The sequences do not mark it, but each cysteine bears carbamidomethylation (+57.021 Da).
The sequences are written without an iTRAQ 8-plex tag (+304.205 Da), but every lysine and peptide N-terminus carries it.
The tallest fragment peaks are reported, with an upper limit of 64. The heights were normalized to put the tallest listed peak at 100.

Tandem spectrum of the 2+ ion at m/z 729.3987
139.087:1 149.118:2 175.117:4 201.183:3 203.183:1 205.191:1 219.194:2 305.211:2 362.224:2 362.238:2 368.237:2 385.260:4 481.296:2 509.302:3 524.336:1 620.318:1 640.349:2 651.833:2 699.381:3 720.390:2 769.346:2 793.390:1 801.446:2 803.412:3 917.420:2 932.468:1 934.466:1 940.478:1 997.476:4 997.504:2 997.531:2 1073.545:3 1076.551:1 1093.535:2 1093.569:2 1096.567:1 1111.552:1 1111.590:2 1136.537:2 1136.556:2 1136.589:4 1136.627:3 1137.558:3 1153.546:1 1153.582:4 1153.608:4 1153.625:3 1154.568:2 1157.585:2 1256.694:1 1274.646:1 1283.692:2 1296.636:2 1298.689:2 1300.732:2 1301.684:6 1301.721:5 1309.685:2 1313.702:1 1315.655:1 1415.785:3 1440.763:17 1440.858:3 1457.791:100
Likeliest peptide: GFMYNRPLR
Estimated probability: 90%
Mods: only the fixed ones | Molecular formula: C59[13C]7H104N19[15N]O15S | Calculated mass: 1456.7916 Da | Error: -6.0 ppm | Cleavages seen: 6 of 8 | Protein match: Collagen type VI alpha 3 chain (COL6A3, A0ABI7X184) | Taxon: Felis catus | Stretches of unproven order: N5-R6, P7-L8
Identified fragments: 175.117 (y1) | 385.260 (y3) | 1153.582 (b7-NH3) | 1073.545 (b6) | 509.302 (b2) | 803.412 (b4) | 1283.692 (b8) | 720.390 (parent-H2O 2+) | 640.349 (b3) | 801.446 (y6-NH3) | 362.238 (b1) | 932.468 (y7-NH3) | 1096.567 (y8) | 524.336 (y4-NH3)

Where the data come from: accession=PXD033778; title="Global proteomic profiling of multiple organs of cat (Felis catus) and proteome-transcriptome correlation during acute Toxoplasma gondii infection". This sample is of Felis catus origin. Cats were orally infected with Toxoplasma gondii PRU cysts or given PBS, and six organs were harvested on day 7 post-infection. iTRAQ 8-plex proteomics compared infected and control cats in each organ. Sample conditions: time: 7 days post-infection. The proteins had been digested by trypsin. Instrument for these spectra: TripleTOF 5600.